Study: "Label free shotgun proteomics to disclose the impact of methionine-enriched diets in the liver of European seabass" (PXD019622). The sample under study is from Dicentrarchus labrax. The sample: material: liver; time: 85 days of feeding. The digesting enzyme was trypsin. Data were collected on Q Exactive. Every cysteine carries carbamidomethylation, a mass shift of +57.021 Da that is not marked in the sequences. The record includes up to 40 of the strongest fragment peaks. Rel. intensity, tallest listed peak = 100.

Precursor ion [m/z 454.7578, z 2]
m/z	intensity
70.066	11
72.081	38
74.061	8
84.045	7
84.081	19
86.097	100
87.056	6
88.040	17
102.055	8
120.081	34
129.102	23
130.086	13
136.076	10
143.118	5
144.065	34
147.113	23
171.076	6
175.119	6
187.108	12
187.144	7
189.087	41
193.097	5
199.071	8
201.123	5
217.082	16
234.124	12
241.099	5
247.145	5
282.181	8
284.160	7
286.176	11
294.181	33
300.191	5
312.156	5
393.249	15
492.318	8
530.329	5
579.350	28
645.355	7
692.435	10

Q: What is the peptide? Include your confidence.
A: DTISVVFK (very high)

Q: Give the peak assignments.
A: 72.081 = V immonium, 74.061 = T immonium, 84.081 = K-NH3 immonium, 86.097 = L/I immonium, 88.040 = a1, 120.081 = F immonium, 129.102 = y1-H2O, 130.086 = y1-NH3, 147.113 = y1, 187.108 = SV internal, 189.087 = a2, 199.071 = b2-H2O, 201.123 = IS internal, 217.082 = b2, 247.145 = VF internal, 282.181 = ISV-H2O internal, 286.176 = SVV internal, 294.181 = y2, 300.191 = ISV internal, 312.156 = b3-H2O, 393.249 = y3, 492.318 = y4, 579.350 = y5, 692.435 = y6

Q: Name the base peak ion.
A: The identity of the m/z 86.097 peak is L/I immonium: the immonium ion of leucine or isoleucine.